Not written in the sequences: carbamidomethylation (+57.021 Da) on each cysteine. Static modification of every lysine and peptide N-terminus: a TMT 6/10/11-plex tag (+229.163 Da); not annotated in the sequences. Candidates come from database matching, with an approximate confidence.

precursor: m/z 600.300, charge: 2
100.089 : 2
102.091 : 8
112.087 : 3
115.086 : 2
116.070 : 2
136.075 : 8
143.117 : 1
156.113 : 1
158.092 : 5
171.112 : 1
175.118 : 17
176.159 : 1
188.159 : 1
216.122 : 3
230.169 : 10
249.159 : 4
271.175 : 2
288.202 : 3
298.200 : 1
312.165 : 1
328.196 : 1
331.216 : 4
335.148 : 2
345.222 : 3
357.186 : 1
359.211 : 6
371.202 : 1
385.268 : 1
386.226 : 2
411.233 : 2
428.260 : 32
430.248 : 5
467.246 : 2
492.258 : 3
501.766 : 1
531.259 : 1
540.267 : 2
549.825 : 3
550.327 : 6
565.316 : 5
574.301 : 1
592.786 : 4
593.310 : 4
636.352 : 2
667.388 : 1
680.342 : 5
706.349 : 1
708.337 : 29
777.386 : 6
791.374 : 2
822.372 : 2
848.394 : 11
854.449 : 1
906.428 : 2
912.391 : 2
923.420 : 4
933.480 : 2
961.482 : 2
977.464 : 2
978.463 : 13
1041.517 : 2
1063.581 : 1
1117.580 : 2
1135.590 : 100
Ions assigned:
175.118  y1 +R
288.202  y2 +I
345.222  y3 +G
492.258  y4 +M[+15.9949]
359.211  b1 +E
430.248  b2 +A
593.310  b3 +Y
708.337  b4 +D
912.391  b6 +M[+15.9949]G
158.092  y1-NH3
271.175  y2-NH3
328.196  y3-NH3
428.260  y4-CH4SO
706.349  y6-CH4SO
777.386  y7-CH4SO
791.374  b5-CH4SO
848.394  b6-CH4SO
961.482  b7-CH4SO
331.216  a1
565.316  a3
680.342  a4
112.087  immonium R-NH3
136.075  immonium Y
230.169  whole tag
Best match: EAYDM[+15.9949]GIR - 0.99
Chemical formula: C48[13C]4H83N12[15N]O17S
Matched intensity: 47%
Backbone bonds with an ion: 7 of 7
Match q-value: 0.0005
Source protein: Hcy-binding domain-containing protein (NEMVEDRAFT_v1g236455, A7RLS1)
Order not fixed by the main ion series: none

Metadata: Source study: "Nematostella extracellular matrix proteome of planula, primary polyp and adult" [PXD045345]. Sample organism: Nematostella vectensis. Sample conditions: material: decellularized mesoglea (extracellular matrix). Digestion of the proteins employed trypsin. Mass spectrometer: Q Exactive.